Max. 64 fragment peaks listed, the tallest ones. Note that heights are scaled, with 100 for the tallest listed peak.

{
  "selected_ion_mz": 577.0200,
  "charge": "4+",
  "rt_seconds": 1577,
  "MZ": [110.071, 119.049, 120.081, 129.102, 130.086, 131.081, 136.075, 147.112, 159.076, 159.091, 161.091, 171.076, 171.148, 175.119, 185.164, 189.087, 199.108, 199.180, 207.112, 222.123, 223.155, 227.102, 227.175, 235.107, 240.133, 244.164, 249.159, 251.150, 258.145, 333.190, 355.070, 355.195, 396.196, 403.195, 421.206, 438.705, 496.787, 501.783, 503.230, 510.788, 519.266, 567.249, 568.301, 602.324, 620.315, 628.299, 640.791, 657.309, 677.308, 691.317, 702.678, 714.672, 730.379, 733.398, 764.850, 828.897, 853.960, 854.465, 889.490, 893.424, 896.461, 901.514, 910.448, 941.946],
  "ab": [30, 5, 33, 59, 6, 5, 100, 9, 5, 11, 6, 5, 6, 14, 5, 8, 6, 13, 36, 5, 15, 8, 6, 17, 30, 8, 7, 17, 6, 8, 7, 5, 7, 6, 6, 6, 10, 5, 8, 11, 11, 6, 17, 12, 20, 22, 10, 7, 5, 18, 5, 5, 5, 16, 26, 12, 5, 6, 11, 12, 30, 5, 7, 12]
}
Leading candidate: YATSPEKFTFQEAANEC[Carbamidomethyl]RR (prob. 99%)
Modified residues: carbamidomethylation on C17; Formula: C99H149N29O33S; Cleavages seen: 12 of 18
Peak annotations: 120.081 is F immonium, 136.075 is Y immonium, 161.091 is int. TS-28, 171.076 is int. TS-18, 175.119 is y1, 189.087 is int. TS, 199.108 is int. PE-28, 207.112 is a2, 227.102 is int. PE, 235.107 is b2, 240.133 is int. EK-18, 258.145 is int. EK, 355.195 is int. PEK, 438.705 is y7^2, 503.230 is y8^2, 628.299 is y15^3, 640.791 is y10^2, 657.309 is y16^3, 691.317 is y11^2, 714.672 is y18^3, 764.850 is y12^2, 828.897 is y13^2, 893.424 is y14^2, 941.946 is y15^2

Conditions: The origin of the sample is Homo sapiens. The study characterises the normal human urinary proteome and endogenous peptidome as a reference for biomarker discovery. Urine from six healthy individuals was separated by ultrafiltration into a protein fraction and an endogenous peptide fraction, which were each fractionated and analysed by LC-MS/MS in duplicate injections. MS/MS fragmentation: HCD.